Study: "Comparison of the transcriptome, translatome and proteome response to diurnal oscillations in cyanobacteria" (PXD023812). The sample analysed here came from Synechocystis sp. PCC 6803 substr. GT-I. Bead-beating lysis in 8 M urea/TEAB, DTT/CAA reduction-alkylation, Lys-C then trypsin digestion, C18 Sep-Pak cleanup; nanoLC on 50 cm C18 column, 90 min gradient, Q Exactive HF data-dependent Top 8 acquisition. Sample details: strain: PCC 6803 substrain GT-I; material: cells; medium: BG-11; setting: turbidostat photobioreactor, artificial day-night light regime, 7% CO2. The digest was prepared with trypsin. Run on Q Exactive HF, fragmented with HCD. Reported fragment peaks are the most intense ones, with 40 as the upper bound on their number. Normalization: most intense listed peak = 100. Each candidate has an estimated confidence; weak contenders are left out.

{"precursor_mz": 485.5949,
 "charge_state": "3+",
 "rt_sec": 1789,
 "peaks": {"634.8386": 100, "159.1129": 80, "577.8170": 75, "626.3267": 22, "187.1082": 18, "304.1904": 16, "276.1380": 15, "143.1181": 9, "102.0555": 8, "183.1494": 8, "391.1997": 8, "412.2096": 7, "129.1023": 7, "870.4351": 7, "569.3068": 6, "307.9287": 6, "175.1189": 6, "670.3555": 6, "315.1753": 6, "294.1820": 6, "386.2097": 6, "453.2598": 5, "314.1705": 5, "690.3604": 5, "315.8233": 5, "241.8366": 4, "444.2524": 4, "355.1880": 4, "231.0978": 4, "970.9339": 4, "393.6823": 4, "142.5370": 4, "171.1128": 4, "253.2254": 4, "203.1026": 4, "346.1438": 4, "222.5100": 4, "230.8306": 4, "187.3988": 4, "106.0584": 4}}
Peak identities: y1 at 175.12, y9++ at 577.82, y10++ at 634.84, b2 at 187.11, y9-NH3++ at 569.31, y10-NH3++ at 626.33, a2 at 159.11, Imm-E at 102.06
ID: SVNPERLEQNLR
Confidence: 90%
Error: -0.6 ppm | Intensity explained: 63% | Species: Synechocystis sp. | Neutral mass: 1453.763 Da